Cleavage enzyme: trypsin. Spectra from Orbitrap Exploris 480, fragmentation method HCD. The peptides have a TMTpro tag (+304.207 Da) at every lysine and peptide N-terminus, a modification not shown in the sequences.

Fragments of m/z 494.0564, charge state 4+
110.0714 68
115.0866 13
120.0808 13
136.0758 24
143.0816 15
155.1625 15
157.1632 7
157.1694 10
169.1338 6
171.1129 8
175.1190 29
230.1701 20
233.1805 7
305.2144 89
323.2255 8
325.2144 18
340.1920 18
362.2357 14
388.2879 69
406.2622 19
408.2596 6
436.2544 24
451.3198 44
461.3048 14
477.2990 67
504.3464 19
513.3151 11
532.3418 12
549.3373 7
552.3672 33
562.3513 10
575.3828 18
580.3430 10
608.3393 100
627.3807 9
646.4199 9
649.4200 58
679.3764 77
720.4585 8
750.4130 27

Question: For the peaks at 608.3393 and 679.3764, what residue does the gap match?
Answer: Gap 71.0371: alanine (A), residue mass 71.0371.

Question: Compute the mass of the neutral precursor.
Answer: (m/z − 1.00728) × 4 = 1972.196 Da.

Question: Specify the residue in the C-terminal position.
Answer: That is lysine (K).

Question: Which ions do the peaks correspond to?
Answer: 451.32 y1, 552.37 y2, 649.42 y3, 325.21 y3(2+), 720.46 y4, 406.26 b1, 477.30 b2, 608.34 b3, 679.38 b4, 750.41 b5, 627.38 b7(2+), 580.34 a3, 115.09 internal AA-CO, 143.08 internal AA, 504.35 internal AK, 575.38 internal AAK, 646.42 internal AAAK, 305.21 cleaved tag

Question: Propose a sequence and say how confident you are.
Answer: TAMAAAKAPTK (0.99)

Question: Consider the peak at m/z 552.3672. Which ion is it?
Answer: Ion: y2. m/z: 552.3672. Corresponds to the last 2 residues (TK), charge 1+.

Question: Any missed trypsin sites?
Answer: Missed cleavages: 1; C-terminal to K7.